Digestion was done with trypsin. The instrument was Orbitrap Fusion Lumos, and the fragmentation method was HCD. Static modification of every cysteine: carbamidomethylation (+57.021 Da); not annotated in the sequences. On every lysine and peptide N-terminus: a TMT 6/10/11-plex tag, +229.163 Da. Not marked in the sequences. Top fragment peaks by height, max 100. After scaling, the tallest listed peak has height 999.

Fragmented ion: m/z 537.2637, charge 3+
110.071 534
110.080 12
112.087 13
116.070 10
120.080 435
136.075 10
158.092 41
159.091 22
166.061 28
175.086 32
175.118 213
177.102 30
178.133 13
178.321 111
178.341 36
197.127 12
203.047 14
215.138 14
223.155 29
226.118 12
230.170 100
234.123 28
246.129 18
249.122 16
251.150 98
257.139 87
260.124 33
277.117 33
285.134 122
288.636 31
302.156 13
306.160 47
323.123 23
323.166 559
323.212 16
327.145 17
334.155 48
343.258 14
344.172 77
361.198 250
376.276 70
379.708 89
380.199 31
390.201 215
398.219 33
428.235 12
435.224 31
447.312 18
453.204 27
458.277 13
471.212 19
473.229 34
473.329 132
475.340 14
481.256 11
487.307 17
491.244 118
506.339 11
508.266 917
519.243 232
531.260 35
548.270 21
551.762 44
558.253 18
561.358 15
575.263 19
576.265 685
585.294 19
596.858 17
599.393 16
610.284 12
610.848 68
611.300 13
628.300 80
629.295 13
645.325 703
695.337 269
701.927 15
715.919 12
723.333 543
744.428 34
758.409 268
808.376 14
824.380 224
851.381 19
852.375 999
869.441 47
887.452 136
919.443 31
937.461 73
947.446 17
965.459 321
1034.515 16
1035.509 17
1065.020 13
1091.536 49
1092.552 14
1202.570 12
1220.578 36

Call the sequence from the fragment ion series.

The precursor appears at m/z 537.2637 with charge 3+; its neutral mass is 1608.769 Da.

y series, reading in from the C-terminus, initial value water plus a proton (19.018):
y1 175.118: +156.100 = R
y2 361.198: +186.080 = W
y3 508.266: +147.068 = F
y4 645.325: +137.059 = H
y5 758.409: +113.084 = L/I
y6 887.452: +129.043 = E
y7 1034.515: +147.063 = F
y8 1091.536: +57.021 = G
y9 1220.578: +129.042 = E
Mass difference, last y ion to MH+: 389.20 = C(+57.02) with the terminal +229.16

b series, read from the N-terminus, starting from a proton (1.007):
b1 390.201: +389.194 = C(+57.02) with the terminal +229.16
b2 519.243: +129.042 = E
b3 576.265: +57.022 = G
b4 723.333: +147.068 = F
b5 852.375: +129.042 = E
b6 965.459: +113.084 = L/I

The peptide CEGFELHFWR is the match, with a theoretical mass of 1608.771 Da. The steps do not tell L from I, so the letters chosen there are not shown by the ladders.

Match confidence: 99%
Fragment assignments: {"175.118": "y1", "361.198": "y2", "508.266": "y3", "645.325": "y4", "323.166": "y4^2", "758.409": "y5", "379.708": "y5^2", "887.452": "y6", "1034.515": "y7", "1091.536": "y8", "1220.578": "y9", "390.201": "b1", "519.243": "b2", "576.265": "b3", "723.333": "b4", "852.375": "b5", "965.459": "b6", "551.762": "b7^2", "158.092": "y1-NH3", "344.172": "y2-NH3", "628.300": "y4-NH3", "869.441": "y6-H2O", "435.224": "y6-H2O^2", "1202.570": "y9-H2O", "558.253": "b3-H2O", "947.446": "b6-H2O", "491.244": "a2", "548.270": "a3", "695.337": "a4", "824.380": "a5", "937.461": "a6", "531.260": "precursor-H2O^3", "223.155": "internal LH-CO", "249.122": "internal FE-CO", "251.150": "internal LH", "257.139": "internal HF-CO", "277.117": "internal FE", "285.134": "internal HF", "306.160": "internal FW-CO", "334.155": "internal FW", "398.219": "internal LHF", "471.212": "internal HFW", "110.071": "imm. H", "112.087": "imm. R-NH3", "120.080": "imm. F", "159.091": "imm. W", "230.170": "whole tag"}